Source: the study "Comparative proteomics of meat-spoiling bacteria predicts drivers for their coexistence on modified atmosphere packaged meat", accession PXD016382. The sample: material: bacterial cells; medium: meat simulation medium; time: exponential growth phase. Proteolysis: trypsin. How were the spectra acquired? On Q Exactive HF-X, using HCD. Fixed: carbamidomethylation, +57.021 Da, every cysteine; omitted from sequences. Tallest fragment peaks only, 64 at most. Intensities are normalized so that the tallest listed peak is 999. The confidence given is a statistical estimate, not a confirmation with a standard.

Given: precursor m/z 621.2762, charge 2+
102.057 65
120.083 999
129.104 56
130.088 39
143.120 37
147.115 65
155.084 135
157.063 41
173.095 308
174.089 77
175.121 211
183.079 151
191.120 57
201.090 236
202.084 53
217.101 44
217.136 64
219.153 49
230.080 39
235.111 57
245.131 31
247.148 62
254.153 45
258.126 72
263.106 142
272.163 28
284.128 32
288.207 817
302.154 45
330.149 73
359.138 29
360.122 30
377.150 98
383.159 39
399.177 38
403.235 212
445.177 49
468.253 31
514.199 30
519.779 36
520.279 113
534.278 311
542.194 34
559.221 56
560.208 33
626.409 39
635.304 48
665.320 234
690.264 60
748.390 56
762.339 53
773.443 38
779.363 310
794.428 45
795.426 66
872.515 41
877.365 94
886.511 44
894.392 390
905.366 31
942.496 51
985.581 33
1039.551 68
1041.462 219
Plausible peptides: {"EAFDNMMDIR": 0.99}
Elemental formula: C51H80N14O18S2
Error: +13.0 ppm
Bonds covered: 8 of 9
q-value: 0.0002
Order not shown by the fragments: E1-A2
Peak labels: 175.121 = y1, 288.207 = y2, 403.235 = y3, 534.278 = y4, 665.320 = y5, 779.363 = y6, 894.392 = y7, 1041.462 = y8, 201.090 = b2, 762.339 = y6-NH3, 877.365 = y7-NH3, 183.079 = b2-H2O, 330.149 = b3-H2O, 445.177 = b4-H2O, 559.221 = b5-H2O, 560.208 = b5-NH3, 690.264 = b6-H2O, 102.057 = a1, 173.095 = a2, 202.084 = internal DN-CO, 230.080 = internal DN, 235.111 = internal FD-CO, 263.106 = internal FD, 377.150 = internal FDN, 120.083 = imm(F)
Another precursor seems to contribute: ASIVVM[Oxidation]GPLLAR, charge 2, m/z 621.87; its peaks: 272.163 = b3, 626.409 = y6, 773.443 = y7, 872.515 = y8